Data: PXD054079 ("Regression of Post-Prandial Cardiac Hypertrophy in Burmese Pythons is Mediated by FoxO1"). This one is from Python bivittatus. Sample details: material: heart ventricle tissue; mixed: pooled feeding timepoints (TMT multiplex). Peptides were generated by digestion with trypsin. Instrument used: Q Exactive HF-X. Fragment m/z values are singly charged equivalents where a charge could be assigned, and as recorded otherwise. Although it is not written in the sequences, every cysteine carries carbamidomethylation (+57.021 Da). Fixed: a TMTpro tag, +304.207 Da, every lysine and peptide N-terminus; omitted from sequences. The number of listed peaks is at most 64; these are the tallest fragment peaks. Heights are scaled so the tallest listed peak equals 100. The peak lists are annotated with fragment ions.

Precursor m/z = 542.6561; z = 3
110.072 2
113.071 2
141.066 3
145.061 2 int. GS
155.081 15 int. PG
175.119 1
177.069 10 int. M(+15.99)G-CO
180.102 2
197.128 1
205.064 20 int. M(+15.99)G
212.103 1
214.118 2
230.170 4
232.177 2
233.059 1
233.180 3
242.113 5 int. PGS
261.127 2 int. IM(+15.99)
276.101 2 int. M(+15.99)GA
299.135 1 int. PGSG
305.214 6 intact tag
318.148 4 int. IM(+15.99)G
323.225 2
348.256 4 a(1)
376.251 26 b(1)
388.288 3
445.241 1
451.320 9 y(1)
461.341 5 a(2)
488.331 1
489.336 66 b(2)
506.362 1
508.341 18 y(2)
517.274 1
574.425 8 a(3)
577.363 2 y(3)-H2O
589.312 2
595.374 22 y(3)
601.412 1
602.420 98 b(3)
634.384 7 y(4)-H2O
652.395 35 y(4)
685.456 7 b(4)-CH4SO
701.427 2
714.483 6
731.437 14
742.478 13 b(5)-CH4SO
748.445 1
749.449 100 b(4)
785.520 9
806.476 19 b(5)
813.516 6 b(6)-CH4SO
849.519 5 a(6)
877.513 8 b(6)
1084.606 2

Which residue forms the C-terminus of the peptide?
Lysine, symbol K.

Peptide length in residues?
It has 11 residues.

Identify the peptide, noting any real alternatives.
1. ALIM(+15.99)GAPGSGK 99%

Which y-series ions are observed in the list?
y1, y2, y3 and y4.